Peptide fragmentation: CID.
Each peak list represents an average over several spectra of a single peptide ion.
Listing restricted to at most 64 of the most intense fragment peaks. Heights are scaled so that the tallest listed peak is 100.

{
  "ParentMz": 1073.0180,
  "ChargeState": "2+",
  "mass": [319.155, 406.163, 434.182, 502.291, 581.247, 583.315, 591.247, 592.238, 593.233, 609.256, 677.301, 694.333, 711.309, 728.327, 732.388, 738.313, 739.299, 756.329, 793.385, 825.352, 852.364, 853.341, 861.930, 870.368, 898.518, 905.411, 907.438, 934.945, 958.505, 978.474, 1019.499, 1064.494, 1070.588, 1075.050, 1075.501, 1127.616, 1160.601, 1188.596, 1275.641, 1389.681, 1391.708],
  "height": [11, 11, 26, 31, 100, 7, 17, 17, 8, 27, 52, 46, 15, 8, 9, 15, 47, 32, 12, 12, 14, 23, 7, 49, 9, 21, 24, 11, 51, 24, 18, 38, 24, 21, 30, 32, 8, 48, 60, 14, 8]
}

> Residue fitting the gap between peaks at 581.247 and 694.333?
The spacing comes out at 113.086. That corresponds to leucine or isoleucine (L/I), residue mass 113.084.

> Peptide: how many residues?
It has 19 residues.

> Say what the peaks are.
ion	m/z
y(3)	319.155
y(4)	434.182
y(5)	581.247
y(6)	694.333
y(7)	793.385
y(8)	907.438
y(9)	978.474
y(12)	1275.641
y(13)	1389.681
y(17)++	934.945
b(5)	609.256
b(6)	756.329
b(7)	870.368
y(6)-NH3	677.301
b(3)-H2O	406.163
b(5)-H2O	591.247
b(5)-NH3	592.238
b(6)-H2O	738.313
b(6)-NH3	739.299
b(7)-H2O	852.364
b(7)-NH3	853.341
a(6)	728.327
p-NH3++	1064.494
b(5)-NH3 isotope	593.233

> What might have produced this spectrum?
EFFANFNPLSANVIFDN[+0.9840]GK
Certainty: 99%

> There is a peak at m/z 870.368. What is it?
m/z 870.368 = b(7); the first 7 residues (EFFANFN), charge 1+.

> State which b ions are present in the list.
b5, b6 and b7.